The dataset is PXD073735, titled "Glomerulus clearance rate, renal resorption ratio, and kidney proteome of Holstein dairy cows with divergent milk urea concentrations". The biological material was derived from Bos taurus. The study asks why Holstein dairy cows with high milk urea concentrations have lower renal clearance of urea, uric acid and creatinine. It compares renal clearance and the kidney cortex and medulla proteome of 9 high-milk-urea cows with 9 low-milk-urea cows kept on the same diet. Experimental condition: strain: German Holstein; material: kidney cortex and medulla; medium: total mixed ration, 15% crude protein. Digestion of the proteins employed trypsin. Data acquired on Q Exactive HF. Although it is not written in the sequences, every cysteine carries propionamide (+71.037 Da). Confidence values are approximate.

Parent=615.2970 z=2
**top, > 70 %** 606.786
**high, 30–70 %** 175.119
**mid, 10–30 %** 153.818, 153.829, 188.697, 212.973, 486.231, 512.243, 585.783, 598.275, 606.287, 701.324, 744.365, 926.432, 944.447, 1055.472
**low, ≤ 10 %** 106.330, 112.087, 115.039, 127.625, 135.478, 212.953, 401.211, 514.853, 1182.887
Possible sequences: {"REAEQSPQER": 0.99}
PTMs: none
Chemical formula: C48H80N18O20
Explained intensity: 64%
Taxon: Bos taurus
Specificity: one end was not made by the enzyme
Marked peaks: [(112.09, "immonium R-NH3"), (175.12, "y1"), (486.23, "b4"), (512.24, "y4-NH3"), (606.29, "prec-H2O(2+)"), (606.79, "prec-NH3(2+)"), (701.32, "b6"), (744.37, "y6"), (926.43, "b8"), (944.45, "y8"), (1055.47, "b9")]